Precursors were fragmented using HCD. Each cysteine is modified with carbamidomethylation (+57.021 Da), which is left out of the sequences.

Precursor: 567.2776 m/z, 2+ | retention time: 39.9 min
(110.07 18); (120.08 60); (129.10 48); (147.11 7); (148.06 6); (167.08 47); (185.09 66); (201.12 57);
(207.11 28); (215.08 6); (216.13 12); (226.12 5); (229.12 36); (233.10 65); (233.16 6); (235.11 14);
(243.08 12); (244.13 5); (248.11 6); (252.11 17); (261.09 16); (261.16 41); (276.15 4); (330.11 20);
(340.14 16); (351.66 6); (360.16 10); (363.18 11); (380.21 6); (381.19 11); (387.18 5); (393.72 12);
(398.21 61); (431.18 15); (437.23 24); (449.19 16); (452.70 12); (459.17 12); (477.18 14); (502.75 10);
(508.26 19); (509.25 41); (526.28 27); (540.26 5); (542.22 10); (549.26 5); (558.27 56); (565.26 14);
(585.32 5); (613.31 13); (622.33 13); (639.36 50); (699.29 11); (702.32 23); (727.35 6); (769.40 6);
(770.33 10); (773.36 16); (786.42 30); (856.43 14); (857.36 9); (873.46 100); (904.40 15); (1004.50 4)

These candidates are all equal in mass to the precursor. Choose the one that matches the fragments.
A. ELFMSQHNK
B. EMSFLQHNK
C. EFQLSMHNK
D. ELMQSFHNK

Answer: B
b and y ions matched to peaks: 7 for A, 12 for B, 5 for C and 5 for D.

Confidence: 0.90
Fragment annotation: 110.07 (immonium H) | 120.08 (immonium F) | 129.10 (y1-H2O) | 147.11 (y1) | 207.11 (int. SF-CO) | 233.10 (a2) | 235.11 (int. SF) | 243.08 (b2-H2O) | 244.13 (y2-NH3) | 252.11 (int. HN) | 261.09 (b2) | 261.16 (y2) | 330.11 (b3-H2O) | 380.21 (y3-H2O) | 381.19 (y3-NH3) | 393.72 (y6++) | 398.21 (y3) | 437.23 (y7++) | 477.18 (b4-H2O) | 502.75 (y8++) | 508.26 (y4-H2O) | 509.25 (y4-NH3) | 526.28 (y4) | 558.27 (prec-H2O++) | 622.33 (y5-NH3) | 639.36 (y5) | 769.40 (y6-NH3) | 786.42 (y6) | 856.43 (y7-NH3) | 873.46 (y7) | 1004.50 (y8)